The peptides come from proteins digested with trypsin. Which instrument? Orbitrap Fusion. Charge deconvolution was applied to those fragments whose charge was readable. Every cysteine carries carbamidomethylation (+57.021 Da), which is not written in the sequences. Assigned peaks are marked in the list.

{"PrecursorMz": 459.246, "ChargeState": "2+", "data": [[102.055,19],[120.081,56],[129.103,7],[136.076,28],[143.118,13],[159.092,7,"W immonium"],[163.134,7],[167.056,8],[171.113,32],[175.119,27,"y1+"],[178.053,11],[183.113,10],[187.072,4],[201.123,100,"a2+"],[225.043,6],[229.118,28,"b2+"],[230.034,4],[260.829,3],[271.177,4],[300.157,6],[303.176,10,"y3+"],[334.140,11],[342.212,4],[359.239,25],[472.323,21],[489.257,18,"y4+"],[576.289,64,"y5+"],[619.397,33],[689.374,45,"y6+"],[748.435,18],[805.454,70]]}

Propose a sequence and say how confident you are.
DLLSWGAR - very high, 99%

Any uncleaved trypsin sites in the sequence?
No missed cleavages.